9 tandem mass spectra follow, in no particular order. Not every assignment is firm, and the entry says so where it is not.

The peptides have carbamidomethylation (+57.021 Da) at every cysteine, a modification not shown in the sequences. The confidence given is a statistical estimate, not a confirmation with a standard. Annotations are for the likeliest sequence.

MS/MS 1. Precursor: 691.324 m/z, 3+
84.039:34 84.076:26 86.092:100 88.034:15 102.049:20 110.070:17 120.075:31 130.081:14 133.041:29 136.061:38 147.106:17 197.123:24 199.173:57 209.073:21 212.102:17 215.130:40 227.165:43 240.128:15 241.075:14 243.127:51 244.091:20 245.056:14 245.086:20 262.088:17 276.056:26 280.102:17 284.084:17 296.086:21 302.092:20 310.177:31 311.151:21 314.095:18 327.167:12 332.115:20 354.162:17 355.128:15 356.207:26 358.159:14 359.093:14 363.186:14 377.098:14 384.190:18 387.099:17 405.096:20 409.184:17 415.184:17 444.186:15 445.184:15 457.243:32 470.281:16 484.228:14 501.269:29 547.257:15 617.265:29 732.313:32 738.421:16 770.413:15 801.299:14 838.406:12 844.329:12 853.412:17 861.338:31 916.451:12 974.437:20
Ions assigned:
ion	m/z
y2 +YK	310.177
y3 +F	457.243
y4 +C	617.265
y5 +D	732.313
y6 +E	861.338
y7 +L	974.437
y6-17	844.329
Candidates, best first:
* LIELEGDEQALEDCFYK | 90%
PTMs: only the fixed ones
Chemical formula: C91H138N20O33S
Theoretical neutral mass: 2070.9456 Da
Order not fixed by the main ion series: L1-A10, Y16-K17

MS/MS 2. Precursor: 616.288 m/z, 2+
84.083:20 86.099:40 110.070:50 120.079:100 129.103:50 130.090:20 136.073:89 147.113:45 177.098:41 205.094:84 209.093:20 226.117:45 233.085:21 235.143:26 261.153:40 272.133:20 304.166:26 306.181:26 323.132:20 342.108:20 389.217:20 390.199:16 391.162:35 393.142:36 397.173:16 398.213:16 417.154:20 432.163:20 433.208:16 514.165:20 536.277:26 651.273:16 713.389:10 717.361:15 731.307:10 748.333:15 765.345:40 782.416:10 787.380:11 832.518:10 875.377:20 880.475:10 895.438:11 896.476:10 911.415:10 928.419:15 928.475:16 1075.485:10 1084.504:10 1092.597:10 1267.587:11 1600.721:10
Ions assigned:
ion	m/z
y1 +K	147.113
y2 +N	261.153
y4 +GA	389.217
y5 +F	536.277
y7 +ND	765.345
y8 +Y	928.419
y10 +GV	1084.504
b2 +FG	205.094
b3 +V	304.166
y1-18	129.103
y7-17	748.333
internal DFGA	391.162
internal YND	393.142
F immonium	120.079
Y immonium	136.073
Candidates, best first:
* FGVYNDFGANK | 99%
PTMs: none
Chemical formula: C57H78N14O17
Theoretical neutral mass: 1230.5669 Da
Order not fixed by the main ion series: N5-D6, G8-A9

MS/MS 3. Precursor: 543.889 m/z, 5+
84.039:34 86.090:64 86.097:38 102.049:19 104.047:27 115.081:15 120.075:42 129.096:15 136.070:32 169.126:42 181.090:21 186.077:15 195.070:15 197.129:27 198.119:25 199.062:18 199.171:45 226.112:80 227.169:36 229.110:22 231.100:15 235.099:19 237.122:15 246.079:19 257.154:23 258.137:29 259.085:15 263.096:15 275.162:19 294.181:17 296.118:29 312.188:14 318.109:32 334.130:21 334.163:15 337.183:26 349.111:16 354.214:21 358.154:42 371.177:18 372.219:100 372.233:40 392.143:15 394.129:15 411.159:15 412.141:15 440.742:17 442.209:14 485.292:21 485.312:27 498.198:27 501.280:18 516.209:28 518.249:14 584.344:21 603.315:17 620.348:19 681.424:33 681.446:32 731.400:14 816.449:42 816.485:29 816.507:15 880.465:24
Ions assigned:
ion	m/z
y3 +PQK	372.219
y4 +L	485.312
y6 +PV	681.424
b6	731.400
y3-18	354.214
L/I immonium	86.097
Candidates, best first:
* ILLEDFAAVYTQLEQGNEPVLPQK | 60%

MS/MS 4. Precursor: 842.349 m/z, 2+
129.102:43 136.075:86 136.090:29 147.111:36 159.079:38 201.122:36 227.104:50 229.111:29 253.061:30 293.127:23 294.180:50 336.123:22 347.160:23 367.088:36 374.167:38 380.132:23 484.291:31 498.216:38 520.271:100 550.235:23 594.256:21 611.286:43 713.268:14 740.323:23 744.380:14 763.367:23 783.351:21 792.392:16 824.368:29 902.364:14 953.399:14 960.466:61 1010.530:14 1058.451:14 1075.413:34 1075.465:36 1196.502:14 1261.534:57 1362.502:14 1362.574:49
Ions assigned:
ion	m/z
y3 +YCR	498.216
y8	1075.465
y10 +GE	1261.534
y11 +T	1362.574
b2 +TG	159.079
y8-17	1058.451
internal DGY	336.123
Y immonium	136.075
Candidates, best first:
* TGYTGEDGYEIYCR | 90%
PTMs: only the fixed ones
Chemical formula: C72H102N18O27S
Theoretical neutral mass: 1682.6883 Da
Order not fixed by the main ion series: T1-G2, G5-E6, D7-I11, Y12-R14

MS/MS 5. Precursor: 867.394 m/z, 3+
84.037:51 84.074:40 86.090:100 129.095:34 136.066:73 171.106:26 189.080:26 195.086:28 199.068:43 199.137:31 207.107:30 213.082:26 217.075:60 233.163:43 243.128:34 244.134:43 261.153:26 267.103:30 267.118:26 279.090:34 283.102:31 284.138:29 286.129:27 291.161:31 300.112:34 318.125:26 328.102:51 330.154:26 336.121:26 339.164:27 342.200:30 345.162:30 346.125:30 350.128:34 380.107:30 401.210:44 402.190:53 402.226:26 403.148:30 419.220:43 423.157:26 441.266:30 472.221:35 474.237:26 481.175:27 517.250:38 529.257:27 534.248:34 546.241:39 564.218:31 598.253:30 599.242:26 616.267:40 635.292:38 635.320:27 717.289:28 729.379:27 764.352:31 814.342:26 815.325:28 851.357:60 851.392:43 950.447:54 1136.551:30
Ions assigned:
ion	m/z
y3 +SGK	291.161
y4 +Q	419.220
y5 +D	534.248
y6 +T	635.292
y7 +E	764.352
y8 +S	851.357
y9 +V	950.447
b3 +DTE	346.125
b4 +G	403.148
b6 +NV	616.267
y4-18	401.210
b2-18	199.068
b6-18	598.253
b6-17	599.242
a3	318.125
Candidates, best first:
* DTEGNVTDIAYDGLDAVSETDQSGK | 90%
PTMs: none
Chemical formula: C106H166N28O48
Theoretical neutral mass: 2599.1409 Da
Order not fixed by the main ion series: D1-E3, N5-V6, T7-A16, S23-K25

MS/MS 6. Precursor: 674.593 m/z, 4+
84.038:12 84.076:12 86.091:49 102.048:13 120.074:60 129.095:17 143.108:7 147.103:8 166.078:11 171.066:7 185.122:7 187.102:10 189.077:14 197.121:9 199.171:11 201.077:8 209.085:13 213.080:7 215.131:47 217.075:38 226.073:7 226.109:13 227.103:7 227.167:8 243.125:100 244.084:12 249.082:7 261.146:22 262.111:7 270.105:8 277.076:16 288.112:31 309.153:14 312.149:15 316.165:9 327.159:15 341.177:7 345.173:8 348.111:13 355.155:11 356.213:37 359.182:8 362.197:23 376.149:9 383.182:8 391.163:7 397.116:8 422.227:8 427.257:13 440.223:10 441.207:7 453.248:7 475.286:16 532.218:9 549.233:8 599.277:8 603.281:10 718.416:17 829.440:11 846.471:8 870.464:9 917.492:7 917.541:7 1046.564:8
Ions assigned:
ion	m/z
y3 +TNK	362.197
y4 +L	475.286
y7 +GSV	718.416
y8 +Q	846.471
y9 +A	917.492
y10 +E	1046.564
b3 +IEL	356.213
b8	870.464
y3-17	345.173
y8-17	829.440
Candidates, best first:
* IELIASENFVSEAVM[Oxidation]EAQGSVLTNK | 90%
PTMs: oxidation on M15
Chemical formula: C116H191N29O42S
Theoretical neutral mass: 2694.3422 Da
Order not fixed by the main ion series: I1-L3, I4-N8, F9-M15, G19-V21, T23-K25

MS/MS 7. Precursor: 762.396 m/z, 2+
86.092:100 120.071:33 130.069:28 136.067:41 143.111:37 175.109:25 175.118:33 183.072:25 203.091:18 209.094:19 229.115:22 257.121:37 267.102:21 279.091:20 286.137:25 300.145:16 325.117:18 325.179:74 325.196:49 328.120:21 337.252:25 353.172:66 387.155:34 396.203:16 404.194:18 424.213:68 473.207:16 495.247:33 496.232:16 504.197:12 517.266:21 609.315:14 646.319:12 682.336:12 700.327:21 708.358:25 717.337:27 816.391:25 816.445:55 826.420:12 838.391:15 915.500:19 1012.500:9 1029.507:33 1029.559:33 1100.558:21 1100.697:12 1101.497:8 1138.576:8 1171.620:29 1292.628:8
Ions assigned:
ion	m/z
y1 +R	175.118
y3 +ND	404.194
y4 +I	517.266
y5 +E	646.319
y6 +A	717.337
y8 +VV	915.500
y9 +N	1029.507
y10 +A	1100.558
y11 +A	1171.620
b2 +[Gln->pyro-Glu]-QA	183.072
b5 +GIA	424.213
b6 +A	495.247
b8 +NV	708.358
y3-17	387.155
y6-17	700.327
y9-17	1012.500
internal AAN	257.121
Candidates, best first:
* [Gln->pyro-Glu]-QAGIAANVVAEINDR | 99%
PTMs: cyclisation to pyroglutamate on the N-terminus
Chemical formula: C64H106N20O23
Theoretical neutral mass: 1522.7740 Da
Order not fixed by the main ion series: Q1-A2, G3-I4, N13-D14

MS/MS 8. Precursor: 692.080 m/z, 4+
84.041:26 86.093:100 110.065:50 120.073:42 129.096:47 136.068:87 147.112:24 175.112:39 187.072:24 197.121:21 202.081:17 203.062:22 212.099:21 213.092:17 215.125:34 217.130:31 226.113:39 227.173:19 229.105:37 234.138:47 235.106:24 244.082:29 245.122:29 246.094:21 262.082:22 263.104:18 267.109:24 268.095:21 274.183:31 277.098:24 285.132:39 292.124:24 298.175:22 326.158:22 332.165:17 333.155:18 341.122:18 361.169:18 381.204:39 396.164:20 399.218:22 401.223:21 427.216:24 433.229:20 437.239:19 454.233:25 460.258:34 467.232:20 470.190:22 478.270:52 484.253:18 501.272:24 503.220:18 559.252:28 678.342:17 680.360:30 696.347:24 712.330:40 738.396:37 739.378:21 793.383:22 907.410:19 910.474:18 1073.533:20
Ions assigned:
ion	m/z
y1 +K	147.112
y4 +PFS	478.270
b7	712.330
b9 +VV	910.474
b10 +Y	1073.533
y4-18	460.258
b8-18	793.383
Candidates, best first:
* ITDGSHTVVYTADSSYQDSFIPFSK | 60%

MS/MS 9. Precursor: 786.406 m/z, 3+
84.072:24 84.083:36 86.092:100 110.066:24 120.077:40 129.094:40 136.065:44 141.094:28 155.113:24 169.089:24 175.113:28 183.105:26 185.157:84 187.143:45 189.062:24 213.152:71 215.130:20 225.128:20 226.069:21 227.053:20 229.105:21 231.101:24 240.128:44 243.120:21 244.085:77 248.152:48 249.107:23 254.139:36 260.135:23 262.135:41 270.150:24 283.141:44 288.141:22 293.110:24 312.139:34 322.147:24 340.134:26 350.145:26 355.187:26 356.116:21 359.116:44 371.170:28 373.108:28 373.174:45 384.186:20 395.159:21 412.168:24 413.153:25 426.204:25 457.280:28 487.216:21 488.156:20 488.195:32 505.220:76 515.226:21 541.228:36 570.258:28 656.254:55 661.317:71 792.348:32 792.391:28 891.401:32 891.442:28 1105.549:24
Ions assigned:
ion	m/z
y2 +DK	262.135
y4 +NE	505.220
y6 +GV	661.317
y7 +M	792.348
y8 +V	891.442
y10 +TI	1105.549
y3-18	373.174
y4-18	487.216
y4-17	488.195
y6-18^2	322.147
Candidates, best first:
* VIISAPANEEDITIVMGVNEDK | 90%
PTMs: none
Chemical formula: C101H169N25O37S
Theoretical neutral mass: 2356.1832 Da
Order not fixed by the main ion series: V1-I12, T13-I14, G17-V18, N19-E20, D21-K22

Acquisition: The sample was sourced from Bacillus subtilis. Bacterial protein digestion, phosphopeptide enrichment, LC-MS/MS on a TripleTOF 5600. The sample: extract: phosphopeptide enrichment. The protease here was trypsin. The instrument was TripleTOF 5600.